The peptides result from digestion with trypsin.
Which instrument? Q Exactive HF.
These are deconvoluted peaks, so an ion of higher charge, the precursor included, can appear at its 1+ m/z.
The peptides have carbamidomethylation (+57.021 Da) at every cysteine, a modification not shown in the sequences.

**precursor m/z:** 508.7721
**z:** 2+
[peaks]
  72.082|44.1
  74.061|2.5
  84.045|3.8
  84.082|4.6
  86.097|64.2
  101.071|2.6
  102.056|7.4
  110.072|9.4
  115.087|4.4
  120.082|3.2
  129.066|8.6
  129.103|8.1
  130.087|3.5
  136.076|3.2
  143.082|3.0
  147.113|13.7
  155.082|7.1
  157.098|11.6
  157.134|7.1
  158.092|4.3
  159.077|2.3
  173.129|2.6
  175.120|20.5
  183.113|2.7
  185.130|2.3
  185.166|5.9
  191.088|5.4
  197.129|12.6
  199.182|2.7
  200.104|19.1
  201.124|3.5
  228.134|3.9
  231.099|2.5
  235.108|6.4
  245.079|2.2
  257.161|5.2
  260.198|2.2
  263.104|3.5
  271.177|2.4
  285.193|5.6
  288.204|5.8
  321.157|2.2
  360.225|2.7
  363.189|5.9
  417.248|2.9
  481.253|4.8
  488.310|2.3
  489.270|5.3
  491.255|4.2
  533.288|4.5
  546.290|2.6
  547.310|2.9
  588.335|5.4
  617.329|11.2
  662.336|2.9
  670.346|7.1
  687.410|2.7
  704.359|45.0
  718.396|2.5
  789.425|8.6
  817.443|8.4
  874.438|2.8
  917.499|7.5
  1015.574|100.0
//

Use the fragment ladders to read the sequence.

Neutral mass 1015.530 Da (precursor m/z 508.7721, 2+).

Take water plus a proton (19.018) as the start and read the y series from the C-terminus:
y1 175.120: +156.102 = R
y2 288.204: +113.084 = L/I
y3 417.248: +129.044 = E
y4 546.290: +129.042 = E
y5 617.329: +71.039 = A
y6 704.359: +87.030 = S
y7 817.443: +113.084 = L/I
MH+ minus the last y ion: 199.09 = a gap, perhaps A + Q

The b-ion series, read from the N-terminus, with a start of 1.007 (one proton):
b? 129.066: +128.059 = a gap, perhaps Q, or A + G
b? 200.104: +71.038 = A

What the steps support is [128.059 Da]ALSAEELR; they leave the rest open. Each L may be isoleucine.

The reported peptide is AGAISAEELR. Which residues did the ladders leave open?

128.059 = AG (calculated 128.059)
Whole peptide: calculated 1015.530 Da, measured 1015.530.

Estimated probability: 0.99
Assigned peaks: 84.045 (immonium E-H2O), 86.097 (immonium L/I), 101.071 (a2), 102.056 (immonium E), 129.066 (b2), 158.092 (y1-NH3), 175.120 (y1), 200.104 (b3), 271.177 (y2-NH3), 288.204 (y2), 417.248 (y3), 546.290 (y4), 617.329 (y5), 704.359 (y6), 817.443 (y7)